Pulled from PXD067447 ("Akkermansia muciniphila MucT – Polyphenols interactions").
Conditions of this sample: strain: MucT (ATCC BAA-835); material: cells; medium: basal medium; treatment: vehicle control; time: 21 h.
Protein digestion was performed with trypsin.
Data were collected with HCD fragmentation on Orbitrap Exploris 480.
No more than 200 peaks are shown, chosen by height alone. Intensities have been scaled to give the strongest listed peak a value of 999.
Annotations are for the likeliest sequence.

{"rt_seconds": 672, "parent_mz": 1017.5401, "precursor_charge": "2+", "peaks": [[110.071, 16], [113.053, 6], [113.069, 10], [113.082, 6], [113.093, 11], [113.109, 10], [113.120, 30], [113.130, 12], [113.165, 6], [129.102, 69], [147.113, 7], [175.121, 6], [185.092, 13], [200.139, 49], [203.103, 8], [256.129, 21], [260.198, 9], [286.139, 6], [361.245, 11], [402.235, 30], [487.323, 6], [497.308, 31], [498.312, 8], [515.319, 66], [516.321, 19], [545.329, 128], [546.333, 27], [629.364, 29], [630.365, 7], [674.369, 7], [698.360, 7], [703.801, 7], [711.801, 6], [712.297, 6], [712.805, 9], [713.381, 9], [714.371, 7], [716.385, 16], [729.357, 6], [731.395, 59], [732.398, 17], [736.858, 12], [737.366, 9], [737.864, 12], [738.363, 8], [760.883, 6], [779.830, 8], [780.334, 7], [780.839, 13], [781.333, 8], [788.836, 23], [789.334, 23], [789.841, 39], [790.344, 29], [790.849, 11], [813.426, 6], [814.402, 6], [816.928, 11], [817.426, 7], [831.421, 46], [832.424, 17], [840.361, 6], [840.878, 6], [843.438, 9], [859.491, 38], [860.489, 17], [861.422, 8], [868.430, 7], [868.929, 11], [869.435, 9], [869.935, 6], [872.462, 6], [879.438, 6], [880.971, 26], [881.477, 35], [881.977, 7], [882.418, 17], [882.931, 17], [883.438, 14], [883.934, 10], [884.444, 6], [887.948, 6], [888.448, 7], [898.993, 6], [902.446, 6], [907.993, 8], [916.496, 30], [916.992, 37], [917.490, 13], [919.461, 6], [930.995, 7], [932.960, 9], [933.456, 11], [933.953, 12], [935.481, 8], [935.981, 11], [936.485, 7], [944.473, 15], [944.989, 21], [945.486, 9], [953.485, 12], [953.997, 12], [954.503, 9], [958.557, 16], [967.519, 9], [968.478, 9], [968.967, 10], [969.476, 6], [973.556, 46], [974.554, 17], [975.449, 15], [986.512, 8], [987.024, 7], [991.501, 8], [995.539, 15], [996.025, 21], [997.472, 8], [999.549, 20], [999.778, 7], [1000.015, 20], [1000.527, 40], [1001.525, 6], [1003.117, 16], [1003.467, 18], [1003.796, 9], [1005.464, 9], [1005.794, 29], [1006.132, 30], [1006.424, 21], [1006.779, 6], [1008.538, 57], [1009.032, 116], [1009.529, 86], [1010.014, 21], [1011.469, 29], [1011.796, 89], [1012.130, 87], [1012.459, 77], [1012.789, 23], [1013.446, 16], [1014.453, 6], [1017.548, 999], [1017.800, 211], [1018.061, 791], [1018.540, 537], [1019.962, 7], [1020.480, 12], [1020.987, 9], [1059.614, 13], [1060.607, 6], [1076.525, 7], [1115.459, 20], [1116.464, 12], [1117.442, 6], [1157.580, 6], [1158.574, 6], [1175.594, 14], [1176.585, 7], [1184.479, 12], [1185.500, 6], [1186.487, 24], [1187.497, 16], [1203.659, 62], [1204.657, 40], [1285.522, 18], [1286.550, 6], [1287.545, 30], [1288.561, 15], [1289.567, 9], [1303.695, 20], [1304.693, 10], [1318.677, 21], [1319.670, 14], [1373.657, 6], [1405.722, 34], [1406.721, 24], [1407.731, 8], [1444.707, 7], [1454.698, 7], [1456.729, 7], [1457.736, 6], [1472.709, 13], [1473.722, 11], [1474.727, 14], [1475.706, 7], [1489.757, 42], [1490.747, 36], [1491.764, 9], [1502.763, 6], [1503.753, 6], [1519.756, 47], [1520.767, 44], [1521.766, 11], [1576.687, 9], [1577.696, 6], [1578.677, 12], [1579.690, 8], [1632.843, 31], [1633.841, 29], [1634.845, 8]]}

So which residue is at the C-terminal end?
Residue: lysine (K).

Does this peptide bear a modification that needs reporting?
The answer is no.

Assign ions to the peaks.
y1 = 147.113; y2 = 260.198; y3 = 361.245; y5 = 545.329; y6 = 674.369; y7 = 731.395; y8 = 859.491; y9 = 958.557; y10 = 1059.614; y12 = 1203.659; y13 = 1318.677; y14 = 1405.722; y15 = 1519.756; y16 = 1632.843; y16++ = 816.928; y17++ = 880.971; y18++ = 916.496; b2 = 203.103; b4 = 402.235; b5 = 515.319; b6 = 629.364; b7 = 716.385; b8 = 831.421; b11 = 1076.525; b12 = 1175.594; b13 = 1303.695; b15 = 1489.757; b18++ = 887.948; b19++ = 944.473; y1-H2O = 129.102; y7-H2O = 713.381; y7-NH3 = 714.371; y17-NH3++ = 872.462; y18-NH3++ = 907.993; b2-H2O = 185.092; b3-H2O = 256.129; b5-H2O = 497.308; b8-NH3 = 814.402; b12-H2O = 1157.580; b15-NH3 = 1472.709; b15-NH3++ = 736.858; b18-NH3++ = 879.438; b19-H2O++ = 935.481; b19-NH3++ = 935.981; a5 = 487.323; precursor-H2O++ = 1008.538; precursor-NH3++ = 1009.032; AK internal = 200.139; PST internal = 286.139; b5-H2O isotope = 498.312; b5 isotope = 516.321; y5 isotope = 546.333; b6 isotope = 630.365; y7 isotope = 732.398; b15-NH3++ isotope = 737.366; b15-NH3++ 2nd isotope = 737.864; b15-NH3++ 3rd isotope = 738.363; y16++ isotope = 817.426; b8 isotope = 832.424; y8 isotope = 860.489; y17++ isotope = 881.477; y17++ 2nd isotope = 881.977; b18++ isotope = 888.448; y18++ isotope = 916.992; y18++ 2nd isotope = 917.490; b19-NH3++ isotope = 936.485; precursor-NH3++ isotope = 1009.529; b12-H2O isotope = 1158.574; y12 isotope = 1204.657; b13 isotope = 1304.693; y13 isotope = 1319.670; y14 isotope = 1406.721; y14 2nd isotope = 1407.731; b15-NH3 isotope = 1473.722; y15 isotope = 1520.767; y15 2nd isotope = 1521.766; y16 isotope = 1633.841; y16 2nd isotope = 1634.845

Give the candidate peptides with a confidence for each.
TTAKLNSDGSTVKGEPSTLK (very high, 99%)
Probable second peptide in the scan: APKLRKCQNCGSSTPGHTACPNCGTYTTR (3+, m/z 1018.14): y1 = 175.121; y9 = 1012.459; y10 = 1115.459; y12 = 1287.545; b14 = 1474.727; y15 = 1578.677